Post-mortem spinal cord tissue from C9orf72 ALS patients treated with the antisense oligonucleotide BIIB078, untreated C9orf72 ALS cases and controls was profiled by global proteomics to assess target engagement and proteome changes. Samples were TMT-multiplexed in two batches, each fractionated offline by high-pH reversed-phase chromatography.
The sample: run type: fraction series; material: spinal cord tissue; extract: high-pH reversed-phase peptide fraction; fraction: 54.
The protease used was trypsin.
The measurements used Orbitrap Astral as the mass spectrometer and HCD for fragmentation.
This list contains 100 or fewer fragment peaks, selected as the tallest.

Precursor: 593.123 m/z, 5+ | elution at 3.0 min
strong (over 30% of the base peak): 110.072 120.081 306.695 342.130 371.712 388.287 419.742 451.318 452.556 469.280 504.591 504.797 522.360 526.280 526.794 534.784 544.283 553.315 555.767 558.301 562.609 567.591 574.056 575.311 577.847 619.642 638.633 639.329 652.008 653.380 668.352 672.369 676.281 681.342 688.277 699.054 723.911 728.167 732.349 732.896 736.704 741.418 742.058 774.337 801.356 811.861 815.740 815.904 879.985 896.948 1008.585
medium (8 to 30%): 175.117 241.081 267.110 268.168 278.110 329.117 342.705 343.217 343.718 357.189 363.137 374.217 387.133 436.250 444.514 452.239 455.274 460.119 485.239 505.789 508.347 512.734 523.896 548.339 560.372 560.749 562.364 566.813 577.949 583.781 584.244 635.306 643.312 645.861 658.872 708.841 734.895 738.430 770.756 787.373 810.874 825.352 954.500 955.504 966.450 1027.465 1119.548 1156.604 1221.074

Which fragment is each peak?
y(1) +K(+304.21) at 451.318, y(2) +A at 522.360, y(4) +SE at 738.430, y(6) +SE at 954.500, y(12)^3+ at 652.008, b(3)^2+ +(+304.21)-VAH at 306.695, b(4) +E at 741.418, b(5)^2+ +P at 419.742, b(6)^2+ +V at 469.280, b(7) +A at 1008.585, b(7)^2+ at 504.797, b(8)^2+ +P at 553.315, b(14)^3+ at 699.054, b(15)^3+ +E at 742.058, internal PED at 342.130, imm(H) at 110.072, y(6) isotope at 955.504

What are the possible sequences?
(+304.21)-VAHEPVAPPEDK(+304.21)ESESEAK(+304.21)
Confidence: firm

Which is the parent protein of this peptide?
Phosphatidate cytidylyltransferase 2 (CDS2, O95674), residues 8 to 26.

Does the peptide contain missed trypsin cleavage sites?
Missed cleavages: 1; C-terminal to K12.

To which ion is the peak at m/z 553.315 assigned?
The peak at m/z 553.315 is assigned to b(8)^2+, which represents the first 8 residues (VAHEPVAP), charge 2+.